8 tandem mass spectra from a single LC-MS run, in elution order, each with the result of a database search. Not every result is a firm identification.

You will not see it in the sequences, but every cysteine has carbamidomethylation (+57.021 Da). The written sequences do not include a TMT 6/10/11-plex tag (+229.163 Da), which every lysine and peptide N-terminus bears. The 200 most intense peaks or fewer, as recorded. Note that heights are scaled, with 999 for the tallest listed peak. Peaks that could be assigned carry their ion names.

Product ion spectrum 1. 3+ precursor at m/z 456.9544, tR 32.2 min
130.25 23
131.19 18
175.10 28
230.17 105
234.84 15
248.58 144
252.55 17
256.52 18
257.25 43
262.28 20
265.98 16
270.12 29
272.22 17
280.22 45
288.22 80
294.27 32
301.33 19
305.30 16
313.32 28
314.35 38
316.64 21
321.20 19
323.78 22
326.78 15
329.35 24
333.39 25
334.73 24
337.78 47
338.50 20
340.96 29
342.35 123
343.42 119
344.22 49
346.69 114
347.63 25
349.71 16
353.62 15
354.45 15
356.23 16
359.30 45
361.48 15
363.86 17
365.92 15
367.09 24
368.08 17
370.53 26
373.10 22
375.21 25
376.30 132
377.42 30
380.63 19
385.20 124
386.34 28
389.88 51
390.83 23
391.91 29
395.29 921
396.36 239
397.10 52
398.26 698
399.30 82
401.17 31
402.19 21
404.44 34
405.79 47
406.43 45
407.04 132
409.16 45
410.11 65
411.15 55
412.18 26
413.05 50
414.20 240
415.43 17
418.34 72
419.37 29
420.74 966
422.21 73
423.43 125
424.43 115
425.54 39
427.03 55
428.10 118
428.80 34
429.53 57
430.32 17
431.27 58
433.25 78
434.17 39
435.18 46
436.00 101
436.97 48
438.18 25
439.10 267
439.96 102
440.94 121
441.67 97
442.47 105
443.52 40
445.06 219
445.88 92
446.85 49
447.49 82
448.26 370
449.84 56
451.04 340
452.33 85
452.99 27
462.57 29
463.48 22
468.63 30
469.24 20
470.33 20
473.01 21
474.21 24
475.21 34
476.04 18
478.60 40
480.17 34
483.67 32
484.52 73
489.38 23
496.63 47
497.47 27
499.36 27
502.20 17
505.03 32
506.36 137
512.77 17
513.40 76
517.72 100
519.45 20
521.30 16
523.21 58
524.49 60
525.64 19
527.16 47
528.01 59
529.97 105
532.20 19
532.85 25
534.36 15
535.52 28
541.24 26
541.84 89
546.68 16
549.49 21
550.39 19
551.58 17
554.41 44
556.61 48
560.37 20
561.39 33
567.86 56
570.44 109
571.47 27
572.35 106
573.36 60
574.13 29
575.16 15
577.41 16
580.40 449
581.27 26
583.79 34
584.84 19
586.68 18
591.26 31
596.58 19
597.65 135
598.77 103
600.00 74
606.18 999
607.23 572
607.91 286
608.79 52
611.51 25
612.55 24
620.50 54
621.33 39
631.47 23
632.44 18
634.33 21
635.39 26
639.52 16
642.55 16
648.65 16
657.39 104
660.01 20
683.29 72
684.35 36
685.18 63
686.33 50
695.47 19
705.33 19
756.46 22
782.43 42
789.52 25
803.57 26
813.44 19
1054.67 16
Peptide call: unidentified
Observed mass: 1367.841 Da

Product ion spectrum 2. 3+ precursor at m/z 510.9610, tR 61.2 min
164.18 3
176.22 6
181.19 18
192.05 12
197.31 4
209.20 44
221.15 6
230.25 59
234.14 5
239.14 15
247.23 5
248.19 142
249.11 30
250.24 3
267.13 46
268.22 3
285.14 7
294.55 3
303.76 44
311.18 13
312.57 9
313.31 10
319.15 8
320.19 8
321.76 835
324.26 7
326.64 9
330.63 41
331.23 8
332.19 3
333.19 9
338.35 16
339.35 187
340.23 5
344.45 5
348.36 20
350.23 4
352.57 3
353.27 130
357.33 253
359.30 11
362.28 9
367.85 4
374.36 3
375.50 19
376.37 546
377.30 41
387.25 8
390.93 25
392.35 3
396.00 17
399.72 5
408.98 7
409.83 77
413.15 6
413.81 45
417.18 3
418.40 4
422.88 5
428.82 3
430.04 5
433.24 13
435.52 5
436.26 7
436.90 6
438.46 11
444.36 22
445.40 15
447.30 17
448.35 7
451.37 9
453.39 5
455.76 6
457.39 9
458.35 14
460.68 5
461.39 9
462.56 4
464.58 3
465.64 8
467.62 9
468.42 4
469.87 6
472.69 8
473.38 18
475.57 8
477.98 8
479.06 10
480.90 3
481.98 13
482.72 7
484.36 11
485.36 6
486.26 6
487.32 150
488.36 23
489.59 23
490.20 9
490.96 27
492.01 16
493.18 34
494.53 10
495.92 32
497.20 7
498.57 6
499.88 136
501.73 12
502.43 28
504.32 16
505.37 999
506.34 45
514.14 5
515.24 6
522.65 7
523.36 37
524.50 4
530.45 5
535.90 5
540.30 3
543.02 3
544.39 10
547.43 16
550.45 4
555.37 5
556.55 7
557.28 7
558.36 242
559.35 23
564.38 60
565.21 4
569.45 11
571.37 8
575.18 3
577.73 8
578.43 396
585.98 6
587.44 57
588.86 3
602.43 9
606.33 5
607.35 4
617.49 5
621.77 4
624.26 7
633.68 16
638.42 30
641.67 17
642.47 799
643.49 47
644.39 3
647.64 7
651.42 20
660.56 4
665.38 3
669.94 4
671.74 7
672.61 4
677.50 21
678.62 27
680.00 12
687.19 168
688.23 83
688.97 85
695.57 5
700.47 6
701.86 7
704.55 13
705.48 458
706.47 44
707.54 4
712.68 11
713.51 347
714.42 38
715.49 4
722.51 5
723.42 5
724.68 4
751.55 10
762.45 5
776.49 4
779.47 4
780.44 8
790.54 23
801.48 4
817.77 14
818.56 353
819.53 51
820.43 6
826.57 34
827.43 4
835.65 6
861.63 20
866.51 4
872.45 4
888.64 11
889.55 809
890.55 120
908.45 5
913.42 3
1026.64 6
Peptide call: unknown
Observed mass: 1529.861 Da

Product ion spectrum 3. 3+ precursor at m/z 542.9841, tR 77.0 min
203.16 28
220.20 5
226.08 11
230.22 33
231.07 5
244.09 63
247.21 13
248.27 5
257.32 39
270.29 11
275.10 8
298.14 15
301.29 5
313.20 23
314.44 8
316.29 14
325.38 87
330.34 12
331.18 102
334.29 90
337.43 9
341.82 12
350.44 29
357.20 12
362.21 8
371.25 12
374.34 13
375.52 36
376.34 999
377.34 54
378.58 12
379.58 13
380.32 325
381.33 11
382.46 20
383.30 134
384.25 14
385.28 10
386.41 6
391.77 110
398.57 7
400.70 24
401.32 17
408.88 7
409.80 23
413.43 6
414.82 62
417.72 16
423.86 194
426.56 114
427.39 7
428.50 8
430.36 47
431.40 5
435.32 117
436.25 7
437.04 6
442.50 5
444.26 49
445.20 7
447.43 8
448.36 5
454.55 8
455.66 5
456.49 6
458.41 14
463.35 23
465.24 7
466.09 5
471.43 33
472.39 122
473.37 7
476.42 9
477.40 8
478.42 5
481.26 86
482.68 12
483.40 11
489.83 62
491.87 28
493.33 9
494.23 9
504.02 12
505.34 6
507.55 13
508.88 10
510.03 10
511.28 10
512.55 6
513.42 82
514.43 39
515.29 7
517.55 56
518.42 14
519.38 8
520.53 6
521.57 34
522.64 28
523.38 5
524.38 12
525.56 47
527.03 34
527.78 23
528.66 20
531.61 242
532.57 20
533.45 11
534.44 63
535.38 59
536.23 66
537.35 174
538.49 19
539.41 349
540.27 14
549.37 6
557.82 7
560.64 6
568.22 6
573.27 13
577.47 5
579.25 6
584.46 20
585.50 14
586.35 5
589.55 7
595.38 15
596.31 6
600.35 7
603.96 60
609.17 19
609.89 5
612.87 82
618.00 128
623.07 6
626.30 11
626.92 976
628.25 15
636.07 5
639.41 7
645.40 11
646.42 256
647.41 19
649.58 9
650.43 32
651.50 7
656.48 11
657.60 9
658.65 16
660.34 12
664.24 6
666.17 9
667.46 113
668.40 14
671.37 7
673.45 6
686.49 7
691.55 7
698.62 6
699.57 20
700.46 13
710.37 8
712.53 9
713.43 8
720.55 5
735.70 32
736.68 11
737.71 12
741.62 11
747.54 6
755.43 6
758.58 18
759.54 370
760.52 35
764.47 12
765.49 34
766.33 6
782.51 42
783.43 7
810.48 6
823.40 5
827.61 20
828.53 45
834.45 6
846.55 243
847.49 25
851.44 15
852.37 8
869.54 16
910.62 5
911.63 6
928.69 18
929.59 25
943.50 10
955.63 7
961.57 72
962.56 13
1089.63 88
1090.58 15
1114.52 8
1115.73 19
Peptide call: unidentified
Observed mass: 1625.930 Da

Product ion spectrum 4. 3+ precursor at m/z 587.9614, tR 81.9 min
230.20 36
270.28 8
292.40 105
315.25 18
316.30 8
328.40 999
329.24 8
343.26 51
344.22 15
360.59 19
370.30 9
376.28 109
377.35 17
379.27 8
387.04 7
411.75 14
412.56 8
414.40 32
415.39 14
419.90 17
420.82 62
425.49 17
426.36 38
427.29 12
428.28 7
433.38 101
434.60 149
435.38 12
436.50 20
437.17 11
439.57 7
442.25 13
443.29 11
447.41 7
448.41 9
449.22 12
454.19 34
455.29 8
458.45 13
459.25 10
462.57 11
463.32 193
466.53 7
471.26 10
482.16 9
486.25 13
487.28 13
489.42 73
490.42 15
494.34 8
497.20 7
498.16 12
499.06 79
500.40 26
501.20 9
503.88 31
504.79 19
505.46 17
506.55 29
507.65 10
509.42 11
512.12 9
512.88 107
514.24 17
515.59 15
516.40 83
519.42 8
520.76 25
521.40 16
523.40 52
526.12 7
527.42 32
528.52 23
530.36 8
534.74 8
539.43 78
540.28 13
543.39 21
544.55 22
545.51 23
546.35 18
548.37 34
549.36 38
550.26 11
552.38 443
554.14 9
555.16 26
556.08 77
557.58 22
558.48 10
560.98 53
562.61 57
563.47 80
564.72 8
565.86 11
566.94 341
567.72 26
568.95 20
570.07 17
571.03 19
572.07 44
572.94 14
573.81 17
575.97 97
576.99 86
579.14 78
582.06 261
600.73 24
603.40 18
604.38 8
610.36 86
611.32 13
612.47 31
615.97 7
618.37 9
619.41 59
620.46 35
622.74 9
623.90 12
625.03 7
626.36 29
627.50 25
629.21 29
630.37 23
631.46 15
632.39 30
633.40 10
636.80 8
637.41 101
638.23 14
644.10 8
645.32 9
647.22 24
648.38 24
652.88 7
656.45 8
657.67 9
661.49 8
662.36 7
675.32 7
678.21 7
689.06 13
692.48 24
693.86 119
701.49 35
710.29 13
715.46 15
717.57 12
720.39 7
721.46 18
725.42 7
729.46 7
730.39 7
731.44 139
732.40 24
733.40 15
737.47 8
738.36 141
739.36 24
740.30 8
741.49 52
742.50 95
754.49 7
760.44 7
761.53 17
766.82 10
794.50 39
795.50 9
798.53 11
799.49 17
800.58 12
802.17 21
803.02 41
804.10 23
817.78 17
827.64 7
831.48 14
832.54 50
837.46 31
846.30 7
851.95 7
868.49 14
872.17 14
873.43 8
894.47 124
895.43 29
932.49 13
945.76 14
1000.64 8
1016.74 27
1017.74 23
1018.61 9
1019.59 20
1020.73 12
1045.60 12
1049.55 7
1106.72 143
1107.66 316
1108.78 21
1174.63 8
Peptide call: none found
Observed mass: 1760.862 Da

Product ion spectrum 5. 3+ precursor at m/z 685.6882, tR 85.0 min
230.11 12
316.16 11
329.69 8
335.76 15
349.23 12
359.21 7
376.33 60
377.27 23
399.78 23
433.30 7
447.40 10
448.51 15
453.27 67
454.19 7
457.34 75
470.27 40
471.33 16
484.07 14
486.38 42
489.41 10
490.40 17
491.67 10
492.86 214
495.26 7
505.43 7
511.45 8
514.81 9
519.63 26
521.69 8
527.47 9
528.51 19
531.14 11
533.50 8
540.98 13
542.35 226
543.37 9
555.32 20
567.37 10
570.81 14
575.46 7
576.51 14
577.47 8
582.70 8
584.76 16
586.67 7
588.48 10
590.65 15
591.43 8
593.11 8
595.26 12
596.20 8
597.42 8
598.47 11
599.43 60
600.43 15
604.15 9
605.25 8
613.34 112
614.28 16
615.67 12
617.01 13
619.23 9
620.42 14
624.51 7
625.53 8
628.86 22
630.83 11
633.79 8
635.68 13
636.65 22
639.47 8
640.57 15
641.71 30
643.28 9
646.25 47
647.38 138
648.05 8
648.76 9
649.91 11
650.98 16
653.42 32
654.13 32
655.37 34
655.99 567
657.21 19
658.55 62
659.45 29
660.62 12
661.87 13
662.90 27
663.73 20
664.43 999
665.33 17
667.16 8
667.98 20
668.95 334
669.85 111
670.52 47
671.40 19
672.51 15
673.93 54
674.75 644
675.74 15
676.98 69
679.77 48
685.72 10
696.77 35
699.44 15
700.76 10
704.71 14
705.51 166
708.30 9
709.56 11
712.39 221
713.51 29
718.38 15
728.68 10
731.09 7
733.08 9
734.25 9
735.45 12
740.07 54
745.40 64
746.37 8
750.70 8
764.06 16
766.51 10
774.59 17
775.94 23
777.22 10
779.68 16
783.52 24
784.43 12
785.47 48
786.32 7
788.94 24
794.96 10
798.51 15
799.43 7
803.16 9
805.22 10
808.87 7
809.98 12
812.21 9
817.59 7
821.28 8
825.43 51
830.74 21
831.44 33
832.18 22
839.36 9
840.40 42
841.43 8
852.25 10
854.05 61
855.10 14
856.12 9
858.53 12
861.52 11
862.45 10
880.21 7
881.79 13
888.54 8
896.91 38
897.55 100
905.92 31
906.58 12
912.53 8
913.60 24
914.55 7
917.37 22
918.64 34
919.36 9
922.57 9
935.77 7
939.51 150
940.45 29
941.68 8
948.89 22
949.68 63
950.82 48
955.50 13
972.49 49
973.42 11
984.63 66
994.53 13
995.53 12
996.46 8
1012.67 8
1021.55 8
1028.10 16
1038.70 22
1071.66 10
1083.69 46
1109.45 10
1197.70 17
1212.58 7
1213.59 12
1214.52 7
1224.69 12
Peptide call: no confident match
Observed mass: 2054.043 Da

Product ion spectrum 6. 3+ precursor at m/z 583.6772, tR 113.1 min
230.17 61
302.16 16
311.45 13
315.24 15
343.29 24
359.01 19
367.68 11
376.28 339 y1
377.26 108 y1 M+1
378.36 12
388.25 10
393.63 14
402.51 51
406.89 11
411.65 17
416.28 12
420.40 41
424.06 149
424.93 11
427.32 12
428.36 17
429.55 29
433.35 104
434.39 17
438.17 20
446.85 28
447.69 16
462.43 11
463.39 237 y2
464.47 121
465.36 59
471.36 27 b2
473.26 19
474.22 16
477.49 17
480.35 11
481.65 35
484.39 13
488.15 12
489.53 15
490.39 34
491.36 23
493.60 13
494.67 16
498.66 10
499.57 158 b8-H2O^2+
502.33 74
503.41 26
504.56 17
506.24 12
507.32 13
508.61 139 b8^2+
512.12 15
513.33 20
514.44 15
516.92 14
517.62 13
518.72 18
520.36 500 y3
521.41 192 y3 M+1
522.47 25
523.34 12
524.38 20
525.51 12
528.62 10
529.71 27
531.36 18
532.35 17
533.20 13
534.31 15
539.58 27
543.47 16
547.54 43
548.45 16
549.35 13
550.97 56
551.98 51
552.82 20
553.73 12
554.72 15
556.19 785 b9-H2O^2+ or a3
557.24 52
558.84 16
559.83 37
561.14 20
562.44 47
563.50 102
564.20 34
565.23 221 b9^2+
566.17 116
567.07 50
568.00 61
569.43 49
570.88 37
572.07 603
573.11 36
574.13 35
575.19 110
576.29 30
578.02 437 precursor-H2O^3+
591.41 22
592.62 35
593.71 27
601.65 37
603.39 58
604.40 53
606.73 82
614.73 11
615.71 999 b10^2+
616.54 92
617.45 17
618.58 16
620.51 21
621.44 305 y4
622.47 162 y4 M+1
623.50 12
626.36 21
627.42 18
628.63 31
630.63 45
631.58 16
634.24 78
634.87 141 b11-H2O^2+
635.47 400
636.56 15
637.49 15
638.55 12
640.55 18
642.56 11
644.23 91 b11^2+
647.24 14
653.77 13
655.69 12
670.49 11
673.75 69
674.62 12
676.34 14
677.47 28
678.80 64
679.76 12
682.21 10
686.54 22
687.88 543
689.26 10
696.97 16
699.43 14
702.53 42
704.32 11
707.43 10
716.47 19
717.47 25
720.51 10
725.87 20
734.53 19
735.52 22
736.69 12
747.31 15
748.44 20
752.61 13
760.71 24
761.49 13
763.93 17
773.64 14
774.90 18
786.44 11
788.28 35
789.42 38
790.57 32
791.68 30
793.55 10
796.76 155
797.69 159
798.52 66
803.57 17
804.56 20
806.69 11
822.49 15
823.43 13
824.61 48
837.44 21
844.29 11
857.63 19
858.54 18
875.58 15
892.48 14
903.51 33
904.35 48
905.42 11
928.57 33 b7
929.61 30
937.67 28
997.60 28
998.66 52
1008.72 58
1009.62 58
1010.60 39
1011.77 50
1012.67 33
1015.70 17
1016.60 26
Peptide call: QILDSAASLTGSK (0.90)
Calculated monoisotopic mass: 1748.0086 Da
Intensity explained: 41%
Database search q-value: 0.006
Protein match: Proliferation marker protein Ki-67 (MKI67, P46013)
Taxon: Homo sapiens
Observed mass: 1748.010 Da

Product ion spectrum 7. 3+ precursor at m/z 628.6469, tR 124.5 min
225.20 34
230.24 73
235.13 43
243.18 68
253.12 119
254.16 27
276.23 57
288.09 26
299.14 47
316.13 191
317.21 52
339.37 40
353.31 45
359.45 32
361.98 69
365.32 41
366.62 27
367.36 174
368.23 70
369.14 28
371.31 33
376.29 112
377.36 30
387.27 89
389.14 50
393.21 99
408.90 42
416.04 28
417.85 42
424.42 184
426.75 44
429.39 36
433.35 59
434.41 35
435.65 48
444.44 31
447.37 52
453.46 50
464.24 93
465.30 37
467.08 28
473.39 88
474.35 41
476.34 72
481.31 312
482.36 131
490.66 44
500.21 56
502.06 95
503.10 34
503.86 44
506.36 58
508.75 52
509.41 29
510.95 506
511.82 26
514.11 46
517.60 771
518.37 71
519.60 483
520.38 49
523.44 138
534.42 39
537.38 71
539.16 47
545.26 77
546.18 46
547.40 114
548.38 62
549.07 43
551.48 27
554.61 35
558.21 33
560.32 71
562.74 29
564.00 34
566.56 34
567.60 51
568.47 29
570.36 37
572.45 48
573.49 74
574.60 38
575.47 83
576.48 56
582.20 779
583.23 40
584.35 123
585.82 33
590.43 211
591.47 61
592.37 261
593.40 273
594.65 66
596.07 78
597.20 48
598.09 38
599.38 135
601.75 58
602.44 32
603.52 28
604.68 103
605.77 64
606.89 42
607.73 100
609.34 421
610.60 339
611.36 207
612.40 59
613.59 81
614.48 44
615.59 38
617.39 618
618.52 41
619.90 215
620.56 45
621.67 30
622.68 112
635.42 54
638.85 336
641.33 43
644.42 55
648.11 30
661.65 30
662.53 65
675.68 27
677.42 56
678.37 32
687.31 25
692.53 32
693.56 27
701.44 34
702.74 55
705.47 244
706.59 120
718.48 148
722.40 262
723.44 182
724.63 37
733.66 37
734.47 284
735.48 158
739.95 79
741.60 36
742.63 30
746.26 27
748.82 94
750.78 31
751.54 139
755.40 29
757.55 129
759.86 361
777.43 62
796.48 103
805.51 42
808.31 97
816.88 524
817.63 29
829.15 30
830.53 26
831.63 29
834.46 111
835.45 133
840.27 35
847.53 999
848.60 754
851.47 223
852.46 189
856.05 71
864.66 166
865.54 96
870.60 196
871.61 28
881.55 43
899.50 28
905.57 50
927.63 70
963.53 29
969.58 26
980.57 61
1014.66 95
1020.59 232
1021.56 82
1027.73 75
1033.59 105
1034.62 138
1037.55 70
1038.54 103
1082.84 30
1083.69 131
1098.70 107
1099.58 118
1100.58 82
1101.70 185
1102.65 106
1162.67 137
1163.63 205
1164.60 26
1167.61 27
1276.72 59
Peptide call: unidentified
Observed mass: 1882.919 Da

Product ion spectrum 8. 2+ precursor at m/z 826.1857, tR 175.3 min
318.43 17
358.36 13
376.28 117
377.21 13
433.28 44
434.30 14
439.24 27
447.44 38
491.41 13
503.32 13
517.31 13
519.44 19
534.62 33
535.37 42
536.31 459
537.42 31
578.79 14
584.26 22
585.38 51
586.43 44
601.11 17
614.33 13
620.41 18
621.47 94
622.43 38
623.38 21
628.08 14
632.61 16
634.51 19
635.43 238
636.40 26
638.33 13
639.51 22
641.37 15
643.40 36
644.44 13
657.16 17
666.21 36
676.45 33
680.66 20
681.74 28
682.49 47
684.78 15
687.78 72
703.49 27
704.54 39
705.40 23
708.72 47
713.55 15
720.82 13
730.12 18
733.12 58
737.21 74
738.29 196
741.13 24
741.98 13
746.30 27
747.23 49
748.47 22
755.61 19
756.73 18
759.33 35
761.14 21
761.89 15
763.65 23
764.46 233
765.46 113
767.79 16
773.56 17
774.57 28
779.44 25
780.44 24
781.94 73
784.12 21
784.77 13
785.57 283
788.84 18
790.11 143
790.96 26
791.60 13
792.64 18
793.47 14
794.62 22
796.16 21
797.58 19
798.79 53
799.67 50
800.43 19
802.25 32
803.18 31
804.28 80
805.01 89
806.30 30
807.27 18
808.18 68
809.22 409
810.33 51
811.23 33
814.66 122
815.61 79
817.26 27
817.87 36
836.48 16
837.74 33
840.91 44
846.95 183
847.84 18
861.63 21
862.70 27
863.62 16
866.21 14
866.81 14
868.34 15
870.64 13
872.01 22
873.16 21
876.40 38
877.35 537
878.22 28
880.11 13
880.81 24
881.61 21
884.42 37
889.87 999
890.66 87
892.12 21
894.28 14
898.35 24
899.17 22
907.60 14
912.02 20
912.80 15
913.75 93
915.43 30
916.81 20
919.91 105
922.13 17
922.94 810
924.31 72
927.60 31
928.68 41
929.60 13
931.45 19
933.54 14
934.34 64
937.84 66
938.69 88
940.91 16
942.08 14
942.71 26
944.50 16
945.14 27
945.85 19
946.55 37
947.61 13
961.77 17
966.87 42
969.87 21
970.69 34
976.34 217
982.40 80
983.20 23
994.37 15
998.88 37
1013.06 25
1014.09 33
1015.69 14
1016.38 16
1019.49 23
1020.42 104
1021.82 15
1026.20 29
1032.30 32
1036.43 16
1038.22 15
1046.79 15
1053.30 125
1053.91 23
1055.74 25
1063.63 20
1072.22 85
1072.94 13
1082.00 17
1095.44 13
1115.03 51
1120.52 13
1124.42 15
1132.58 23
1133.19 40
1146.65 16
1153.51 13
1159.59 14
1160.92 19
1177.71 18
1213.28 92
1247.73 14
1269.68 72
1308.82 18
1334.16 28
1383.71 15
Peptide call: none found
Observed mass: 1650.357 Da

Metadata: The sample was prepared from Homo sapiens. Digestion enzyme: trypsin. Fragmentation by CID; spectra measured on Orbitrap Fusion Lumos. Fragment tolerance: 0.5 m/z.